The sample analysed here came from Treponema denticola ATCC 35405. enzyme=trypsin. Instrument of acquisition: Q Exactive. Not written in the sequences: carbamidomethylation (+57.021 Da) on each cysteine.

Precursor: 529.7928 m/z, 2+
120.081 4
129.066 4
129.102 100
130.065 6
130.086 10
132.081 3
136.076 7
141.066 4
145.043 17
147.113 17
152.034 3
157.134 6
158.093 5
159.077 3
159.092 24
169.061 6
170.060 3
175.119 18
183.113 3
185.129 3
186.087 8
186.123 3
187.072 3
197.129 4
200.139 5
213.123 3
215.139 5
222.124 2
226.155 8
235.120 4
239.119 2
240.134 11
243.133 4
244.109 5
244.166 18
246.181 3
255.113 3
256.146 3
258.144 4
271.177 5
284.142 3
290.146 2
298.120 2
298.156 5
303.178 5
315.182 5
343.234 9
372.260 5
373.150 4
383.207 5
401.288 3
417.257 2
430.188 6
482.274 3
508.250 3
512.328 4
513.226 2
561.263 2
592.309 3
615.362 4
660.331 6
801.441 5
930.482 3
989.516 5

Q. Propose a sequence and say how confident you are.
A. {"KEWGWKPK": "99%"}

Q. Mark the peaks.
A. y_1-H2O at 129.102 | y_1-NH3 at 130.086 | y_1 at 147.113 | immonium W at 159.092 | y_2-H2O at 226.155 | b_2-H2O at 240.134 | y_2 at 244.166 | b_2 at 258.144 | y_3 at 372.260 | int EWG at 373.150 | int WGW at 430.188 | y_5 at 615.362 | y_6 at 801.441 | y_7 at 930.482

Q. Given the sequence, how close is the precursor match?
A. The expected m/z is 529.7927, making the error +0.1 ppm.

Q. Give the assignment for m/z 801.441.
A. At m/z 801.441: y_6, corresponding to the last 6 residues (WGWKPK), charge 1+.